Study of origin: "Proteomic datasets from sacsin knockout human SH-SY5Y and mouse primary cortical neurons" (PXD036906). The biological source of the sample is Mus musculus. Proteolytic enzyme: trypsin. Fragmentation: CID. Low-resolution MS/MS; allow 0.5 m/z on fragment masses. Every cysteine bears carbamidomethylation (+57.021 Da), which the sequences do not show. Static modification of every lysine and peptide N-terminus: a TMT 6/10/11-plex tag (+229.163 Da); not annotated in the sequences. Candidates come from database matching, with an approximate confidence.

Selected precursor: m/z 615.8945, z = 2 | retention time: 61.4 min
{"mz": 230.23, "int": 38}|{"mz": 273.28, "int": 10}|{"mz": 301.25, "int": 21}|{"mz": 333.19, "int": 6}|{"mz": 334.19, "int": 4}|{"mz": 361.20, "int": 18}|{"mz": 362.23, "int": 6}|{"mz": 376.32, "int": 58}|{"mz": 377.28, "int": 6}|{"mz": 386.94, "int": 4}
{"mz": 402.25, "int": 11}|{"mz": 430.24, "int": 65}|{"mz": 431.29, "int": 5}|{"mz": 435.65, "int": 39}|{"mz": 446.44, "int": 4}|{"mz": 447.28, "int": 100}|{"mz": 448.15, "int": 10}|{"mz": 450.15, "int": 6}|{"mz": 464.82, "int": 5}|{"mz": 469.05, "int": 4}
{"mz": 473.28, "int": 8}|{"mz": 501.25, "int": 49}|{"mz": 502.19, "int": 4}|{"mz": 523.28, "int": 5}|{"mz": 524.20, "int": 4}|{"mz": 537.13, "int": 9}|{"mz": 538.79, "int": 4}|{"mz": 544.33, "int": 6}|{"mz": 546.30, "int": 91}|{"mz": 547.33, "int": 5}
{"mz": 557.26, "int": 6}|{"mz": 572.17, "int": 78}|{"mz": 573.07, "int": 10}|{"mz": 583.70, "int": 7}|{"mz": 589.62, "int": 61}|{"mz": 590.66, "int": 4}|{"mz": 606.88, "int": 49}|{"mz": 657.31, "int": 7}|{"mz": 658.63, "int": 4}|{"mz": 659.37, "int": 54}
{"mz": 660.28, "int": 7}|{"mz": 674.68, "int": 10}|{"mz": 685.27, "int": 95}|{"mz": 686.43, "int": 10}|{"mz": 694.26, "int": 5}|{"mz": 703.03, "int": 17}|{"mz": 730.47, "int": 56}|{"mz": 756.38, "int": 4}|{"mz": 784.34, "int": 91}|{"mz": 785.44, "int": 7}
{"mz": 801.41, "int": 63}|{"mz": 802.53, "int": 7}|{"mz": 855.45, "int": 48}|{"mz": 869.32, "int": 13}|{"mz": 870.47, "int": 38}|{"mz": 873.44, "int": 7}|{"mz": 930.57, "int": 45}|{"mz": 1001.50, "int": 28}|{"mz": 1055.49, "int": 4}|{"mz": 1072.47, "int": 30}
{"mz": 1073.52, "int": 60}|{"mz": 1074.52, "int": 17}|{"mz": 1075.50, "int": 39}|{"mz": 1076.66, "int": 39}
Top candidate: AEAALVAK (0.99)
Modifications: only the fixed ones | Chemical formula: C50[13C]8H101N11[15N]2O15 | Cleavages seen: 7 of 7 | Species: Mus musculus | Neutral mass: 1229.774 Da | Residues the ladder does not order: none
Assigned peaks:
{"mz": 230.23, "int": 38} (?)|{"mz": 273.28, "int": 10} (a1)|{"mz": 301.25, "int": 21} (b1)|{"mz": 333.19, "int": 6} (?)|{"mz": 334.19, "int": 4} (?)|{"mz": 361.20, "int": 18} (?)|{"mz": 362.23, "int": 6} (?)|{"mz": 376.32, "int": 58} (y1)|{"mz": 377.28, "int": 6} (y1 iso1)|{"mz": 386.94, "int": 4} (?)
{"mz": 402.25, "int": 11} (a2)|{"mz": 430.24, "int": 65} (b2)|{"mz": 431.29, "int": 5} (b2 iso1)|{"mz": 435.65, "int": 39} (?)|{"mz": 446.44, "int": 4} (?)|{"mz": 447.28, "int": 100} (y2)|{"mz": 448.15, "int": 10} (y2 iso1)|{"mz": 450.15, "int": 6} (?)|{"mz": 464.82, "int": 5} (?)|{"mz": 469.05, "int": 4} (?)
{"mz": 473.28, "int": 8} (a3)|{"mz": 501.25, "int": 49} (b3)|{"mz": 502.19, "int": 4} (b3 iso1)|{"mz": 523.28, "int": 5} (?)|{"mz": 524.20, "int": 4} (?)|{"mz": 537.13, "int": 9} (?)|{"mz": 538.79, "int": 4} (?)|{"mz": 544.33, "int": 6} (a4)|{"mz": 546.30, "int": 91} (y3)|{"mz": 547.33, "int": 5} (y3 iso1)
{"mz": 557.26, "int": 6} (?)|{"mz": 572.17, "int": 78} (b4)|{"mz": 573.07, "int": 10} (b4 iso1)|{"mz": 583.70, "int": 7} (?)|{"mz": 589.62, "int": 61} (?)|{"mz": 590.66, "int": 4} (?)|{"mz": 606.88, "int": 49} (prec-H2O 2+)|{"mz": 657.31, "int": 7} (?)|{"mz": 658.63, "int": 4} (?)|{"mz": 659.37, "int": 54} (y4)
{"mz": 660.28, "int": 7} (y4 iso1)|{"mz": 674.68, "int": 10} (?)|{"mz": 685.27, "int": 95} (b5)|{"mz": 686.43, "int": 10} (b5 iso1)|{"mz": 694.26, "int": 5} (?)|{"mz": 703.03, "int": 17} (?)|{"mz": 730.47, "int": 56} (y5)|{"mz": 756.38, "int": 4} (?)|{"mz": 784.34, "int": 91} (b6)|{"mz": 785.44, "int": 7} (b6 iso1)
{"mz": 801.41, "int": 63} (y6)|{"mz": 802.53, "int": 7} (y6 iso1)|{"mz": 855.45, "int": 48} (b7)|{"mz": 869.32, "int": 13} (?)|{"mz": 870.47, "int": 38} (?)|{"mz": 873.44, "int": 7} (?)|{"mz": 930.57, "int": 45} (y7)|{"mz": 1001.50, "int": 28} (?)|{"mz": 1055.49, "int": 4} (?)|{"mz": 1072.47, "int": 30} (?)
{"mz": 1073.52, "int": 60} (?)|{"mz": 1074.52, "int": 17} (?)|{"mz": 1075.50, "int": 39} (?)|{"mz": 1076.66, "int": 39} (?)